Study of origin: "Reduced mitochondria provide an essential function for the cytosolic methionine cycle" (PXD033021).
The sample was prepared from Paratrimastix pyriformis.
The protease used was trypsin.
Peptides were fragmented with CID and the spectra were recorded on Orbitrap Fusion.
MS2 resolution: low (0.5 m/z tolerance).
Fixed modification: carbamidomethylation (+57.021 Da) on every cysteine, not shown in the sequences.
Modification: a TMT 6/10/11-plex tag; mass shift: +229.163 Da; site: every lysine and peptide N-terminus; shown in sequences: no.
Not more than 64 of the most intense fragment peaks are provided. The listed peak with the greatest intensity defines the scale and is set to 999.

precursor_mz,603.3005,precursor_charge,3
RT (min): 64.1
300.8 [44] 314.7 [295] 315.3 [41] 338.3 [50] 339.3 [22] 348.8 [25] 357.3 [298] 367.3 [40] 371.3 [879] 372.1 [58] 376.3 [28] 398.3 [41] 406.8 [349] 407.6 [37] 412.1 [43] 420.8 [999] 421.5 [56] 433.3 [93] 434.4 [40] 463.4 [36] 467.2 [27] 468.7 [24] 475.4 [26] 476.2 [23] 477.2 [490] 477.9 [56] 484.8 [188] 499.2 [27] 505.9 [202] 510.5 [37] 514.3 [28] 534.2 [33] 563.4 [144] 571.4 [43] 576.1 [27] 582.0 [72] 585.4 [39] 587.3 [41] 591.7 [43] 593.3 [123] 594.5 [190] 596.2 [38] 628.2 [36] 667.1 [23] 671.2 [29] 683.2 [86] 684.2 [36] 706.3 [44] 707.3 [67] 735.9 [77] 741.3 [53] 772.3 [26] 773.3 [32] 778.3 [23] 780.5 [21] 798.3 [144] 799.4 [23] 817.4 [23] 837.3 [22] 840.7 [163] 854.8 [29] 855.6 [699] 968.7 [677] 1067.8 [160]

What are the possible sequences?
HM(+15.99)NLVLGDSEEYR
Chance of being right: 99%

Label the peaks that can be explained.
ion	m/z
b5++	420.8
b4++	371.3
y7	855.6
y8	968.7
b6++	477.2
b3++	314.7
b7++	505.9
y8++	484.8
b5	840.7
y9	1067.8
b8++	563.4
y6	798.3
y5	683.2
y2	338.3
b1	367.3
y5 isotope	684.2
y3	467.2
y6 isotope	799.4